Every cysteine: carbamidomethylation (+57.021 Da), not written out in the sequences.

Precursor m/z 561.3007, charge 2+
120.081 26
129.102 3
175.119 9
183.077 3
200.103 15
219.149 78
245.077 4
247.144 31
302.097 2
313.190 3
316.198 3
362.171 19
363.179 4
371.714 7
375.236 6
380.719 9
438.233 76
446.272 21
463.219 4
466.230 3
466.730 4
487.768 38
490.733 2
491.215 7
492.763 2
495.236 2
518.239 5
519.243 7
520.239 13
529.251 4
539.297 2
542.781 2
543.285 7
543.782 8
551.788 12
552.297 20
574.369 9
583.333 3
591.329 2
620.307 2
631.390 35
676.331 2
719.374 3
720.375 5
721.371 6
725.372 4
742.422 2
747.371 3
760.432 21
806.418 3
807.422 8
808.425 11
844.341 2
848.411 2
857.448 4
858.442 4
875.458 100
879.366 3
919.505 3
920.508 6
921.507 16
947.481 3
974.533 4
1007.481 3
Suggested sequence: FVDEGKATVR
ID confidence: 99%
Modified residues: none; Precursor mass error: -0.7 ppm; Matched intensity: 75%; Cleavages seen: 9 of 9
Fragment ions: 875.458 y8; 219.149 a2; 438.233 y8 2+; 487.768 y9 2+; 631.390 y6; 247.144 b2; 120.081 immonium F; 446.272 y4; 760.432 y7; 552.297 precursor-H2O 2+; 362.171 b3; 380.719 y7 2+; 175.119 y1; 574.369 y5; 371.714 y7-H2O 2+; 491.215 b4; 375.236 y3; 245.077 int(DE); 974.533 y9; 463.219 a4; 857.448 y8-H2O; 719.374 a7; 316.198 y6 2+; 747.371 b7; 947.481 b9; 302.097 int(DEG); 676.331 b6; 742.422 y7-H2O; 848.411 b8

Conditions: Experimental condition: run type: standard. Tandem mass spectra were obtained by HCD. Material: synthetic peptides.